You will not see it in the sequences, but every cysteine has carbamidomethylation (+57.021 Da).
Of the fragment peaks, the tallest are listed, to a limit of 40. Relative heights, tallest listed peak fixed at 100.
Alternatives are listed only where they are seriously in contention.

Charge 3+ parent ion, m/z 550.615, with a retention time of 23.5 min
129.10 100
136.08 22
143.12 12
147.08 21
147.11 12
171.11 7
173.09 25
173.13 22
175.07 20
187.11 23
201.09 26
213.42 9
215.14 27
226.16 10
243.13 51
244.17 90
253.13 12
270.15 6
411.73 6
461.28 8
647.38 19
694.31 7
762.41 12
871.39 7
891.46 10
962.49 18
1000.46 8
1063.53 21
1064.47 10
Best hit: SSIEAVTAEDSVSARK, 99%
Chemical formula: C67H116N20O28
Calculated monoisotopic mass: 1648.8268 Da
Intensity explained: 40%
Cleavages seen: 8 of 15
Precursor neutral mass: 1648.823 Da
Order not shown by the fragments: I3-V6, S11-V12, S13-R15
Fragment annotation:
* 129.10 = y1-H2O+
* 147.08 = a2+
* 147.11 = y1+
* 175.07 = b2+
* 270.15 = b3-H2O+
* 461.28 = y4+
* 647.38 = y6+
* 762.41 = y7+
* 891.46 = y8+
* 962.49 = y9+
* 1063.53 = y10+

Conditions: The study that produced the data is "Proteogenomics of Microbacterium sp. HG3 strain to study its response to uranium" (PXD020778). Biological source: Microbacterium sp. Conditions of this sample: strain: HG3. Enzyme: trypsin. Tandem mass spectra were obtained on Q Exactive HF.